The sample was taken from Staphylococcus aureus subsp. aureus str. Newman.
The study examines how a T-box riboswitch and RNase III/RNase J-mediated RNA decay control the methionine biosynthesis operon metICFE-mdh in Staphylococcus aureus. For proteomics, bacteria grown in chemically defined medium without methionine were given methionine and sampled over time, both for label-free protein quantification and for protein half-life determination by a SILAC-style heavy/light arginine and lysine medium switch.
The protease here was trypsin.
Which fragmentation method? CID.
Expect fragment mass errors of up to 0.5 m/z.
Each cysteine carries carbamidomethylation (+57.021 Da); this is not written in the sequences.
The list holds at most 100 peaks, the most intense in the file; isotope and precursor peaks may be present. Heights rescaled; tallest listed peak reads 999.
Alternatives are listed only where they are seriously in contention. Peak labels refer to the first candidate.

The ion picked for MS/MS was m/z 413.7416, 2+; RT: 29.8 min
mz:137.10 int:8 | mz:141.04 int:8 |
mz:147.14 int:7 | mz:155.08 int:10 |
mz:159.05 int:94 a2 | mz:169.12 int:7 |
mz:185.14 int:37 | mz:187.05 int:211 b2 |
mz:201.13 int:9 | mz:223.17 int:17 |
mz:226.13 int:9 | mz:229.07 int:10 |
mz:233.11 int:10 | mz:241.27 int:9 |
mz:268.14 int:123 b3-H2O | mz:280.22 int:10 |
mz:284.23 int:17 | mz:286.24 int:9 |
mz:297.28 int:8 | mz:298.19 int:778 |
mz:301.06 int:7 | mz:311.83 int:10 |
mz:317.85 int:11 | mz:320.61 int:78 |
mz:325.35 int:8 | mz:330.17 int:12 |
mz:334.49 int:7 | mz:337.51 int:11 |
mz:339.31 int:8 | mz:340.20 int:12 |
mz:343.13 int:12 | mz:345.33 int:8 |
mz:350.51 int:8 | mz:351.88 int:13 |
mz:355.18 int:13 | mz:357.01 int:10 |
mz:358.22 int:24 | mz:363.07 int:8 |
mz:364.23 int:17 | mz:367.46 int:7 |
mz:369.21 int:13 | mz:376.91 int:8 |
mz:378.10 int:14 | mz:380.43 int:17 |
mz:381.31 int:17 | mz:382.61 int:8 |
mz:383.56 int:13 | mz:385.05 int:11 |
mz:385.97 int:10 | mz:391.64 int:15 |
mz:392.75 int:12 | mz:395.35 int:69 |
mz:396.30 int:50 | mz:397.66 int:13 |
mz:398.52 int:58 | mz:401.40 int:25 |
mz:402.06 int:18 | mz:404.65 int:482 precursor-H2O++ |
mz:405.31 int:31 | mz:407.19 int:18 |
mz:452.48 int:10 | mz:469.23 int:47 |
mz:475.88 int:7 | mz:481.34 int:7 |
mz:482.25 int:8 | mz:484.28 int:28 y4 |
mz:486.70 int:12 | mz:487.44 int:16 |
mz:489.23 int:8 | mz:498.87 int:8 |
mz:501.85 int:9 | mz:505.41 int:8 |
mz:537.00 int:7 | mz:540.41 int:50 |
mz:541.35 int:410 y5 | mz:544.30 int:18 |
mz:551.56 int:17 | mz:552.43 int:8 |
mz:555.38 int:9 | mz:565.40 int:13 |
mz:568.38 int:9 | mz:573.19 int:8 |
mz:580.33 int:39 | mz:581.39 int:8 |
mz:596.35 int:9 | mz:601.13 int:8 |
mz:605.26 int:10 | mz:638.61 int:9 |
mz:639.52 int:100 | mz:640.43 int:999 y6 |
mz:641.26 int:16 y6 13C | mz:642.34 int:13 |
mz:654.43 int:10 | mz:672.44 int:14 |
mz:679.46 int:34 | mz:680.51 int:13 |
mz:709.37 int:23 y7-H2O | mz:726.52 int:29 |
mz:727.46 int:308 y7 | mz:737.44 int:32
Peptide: VSVGETVK[+8.0142], probability 99%
Mods: a heavy SILAC label on K8; Mass error: -0.1 ppm; Bonds covered: 4 of 7; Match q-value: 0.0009; Measured neutral mass: 825.469 Da; Order not fixed by the main ion series: E5-K8